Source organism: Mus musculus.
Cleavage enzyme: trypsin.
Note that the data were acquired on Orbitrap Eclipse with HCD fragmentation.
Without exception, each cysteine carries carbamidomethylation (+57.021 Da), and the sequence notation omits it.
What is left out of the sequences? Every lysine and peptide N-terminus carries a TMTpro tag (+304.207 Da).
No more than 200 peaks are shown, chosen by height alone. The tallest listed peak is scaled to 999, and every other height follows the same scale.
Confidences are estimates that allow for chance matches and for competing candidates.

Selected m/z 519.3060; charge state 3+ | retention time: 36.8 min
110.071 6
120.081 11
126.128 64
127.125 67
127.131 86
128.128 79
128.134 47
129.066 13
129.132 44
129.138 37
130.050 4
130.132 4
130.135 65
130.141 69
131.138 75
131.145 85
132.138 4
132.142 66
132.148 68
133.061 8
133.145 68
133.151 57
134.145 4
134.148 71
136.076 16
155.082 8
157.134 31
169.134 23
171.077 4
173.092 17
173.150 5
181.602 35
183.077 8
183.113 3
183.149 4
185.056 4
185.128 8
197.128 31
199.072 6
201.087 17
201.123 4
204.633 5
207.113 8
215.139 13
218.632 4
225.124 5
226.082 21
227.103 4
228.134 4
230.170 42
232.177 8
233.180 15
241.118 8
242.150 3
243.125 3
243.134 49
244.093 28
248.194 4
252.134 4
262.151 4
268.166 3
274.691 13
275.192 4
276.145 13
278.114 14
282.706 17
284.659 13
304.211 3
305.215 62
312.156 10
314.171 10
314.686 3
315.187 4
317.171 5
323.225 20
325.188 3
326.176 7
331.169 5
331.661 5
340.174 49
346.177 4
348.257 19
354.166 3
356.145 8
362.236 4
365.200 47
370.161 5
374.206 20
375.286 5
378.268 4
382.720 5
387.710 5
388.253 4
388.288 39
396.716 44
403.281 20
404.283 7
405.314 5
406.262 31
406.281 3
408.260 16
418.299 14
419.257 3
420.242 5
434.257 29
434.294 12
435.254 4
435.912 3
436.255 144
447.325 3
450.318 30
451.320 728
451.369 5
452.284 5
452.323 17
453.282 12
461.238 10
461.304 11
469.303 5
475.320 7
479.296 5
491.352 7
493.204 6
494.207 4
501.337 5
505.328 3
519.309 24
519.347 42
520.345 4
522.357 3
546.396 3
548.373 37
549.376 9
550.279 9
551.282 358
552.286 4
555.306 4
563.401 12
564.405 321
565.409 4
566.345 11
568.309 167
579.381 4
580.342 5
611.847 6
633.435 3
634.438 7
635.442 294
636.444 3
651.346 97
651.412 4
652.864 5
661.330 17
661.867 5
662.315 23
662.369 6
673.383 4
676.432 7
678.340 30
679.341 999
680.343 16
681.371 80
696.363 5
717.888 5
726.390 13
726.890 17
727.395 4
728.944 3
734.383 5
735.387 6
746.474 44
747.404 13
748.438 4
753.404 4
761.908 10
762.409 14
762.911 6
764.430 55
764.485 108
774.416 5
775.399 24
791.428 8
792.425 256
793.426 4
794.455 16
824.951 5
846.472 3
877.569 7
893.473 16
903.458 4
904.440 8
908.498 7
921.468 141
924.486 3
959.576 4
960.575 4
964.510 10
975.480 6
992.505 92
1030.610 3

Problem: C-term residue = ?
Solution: K = lysine.

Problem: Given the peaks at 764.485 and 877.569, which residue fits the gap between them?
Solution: The residue matching the gap of 113.084 is leucine or isoleucine (L/I), residue mass 113.084.

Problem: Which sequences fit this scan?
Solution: MDQLEALK
Confidence: 99%
Other contenders: none found

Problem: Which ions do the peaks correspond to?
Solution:
126.128: tag reporter
127.125: tag reporter
127.131: tag reporter
128.128: tag reporter
128.134: tag reporter
129.132: tag reporter
129.138: tag reporter
130.132: tag reporter
130.135: tag reporter
130.141: tag reporter
131.138: tag reporter
131.145: tag reporter
132.138: tag reporter
132.142: tag reporter
132.148: tag reporter
133.145: tag reporter
133.151: tag reporter
134.145: tag reporter
134.148: tag reporter
157.134: internal-AL-CO
173.092: internal-EA-CO
183.077: internal-EA-H2O
185.128: internal-AL
201.087: internal-EA
215.139: internal-LE-CO
225.124: internal-LE-H2O
242.150: internal-QL
243.134: internal-LE
244.093: internal-DQ
282.706: y2²⁺
305.215: cleaved tag
314.171: internal-LEA
408.260: a1
434.294: y1-NH3
436.255: b1
451.320: y1
452.323: y1 isotope
519.309: p³⁺
546.396: y2-H2O
551.282: b2
552.286: b2 isotope
564.405: y2
565.409: y2 isotope
635.442: y3
636.444: y3 isotope
651.346: a3
661.330: b3-H2O
662.315: b3-NH3
679.341: b3
680.343: b3 isotope
746.474: y4-H2O
764.430: a4
764.485: y4
774.416: b4-H2O
775.399: b4-NH3
792.425: b4
793.426: b4 isotope
877.569: y5
893.473: a5
903.458: b5-H2O
904.440: b5-NH3
921.468: b5
964.510: a6
975.480: b6-NH3
992.505: b6

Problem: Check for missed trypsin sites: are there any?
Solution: Zero missed sites.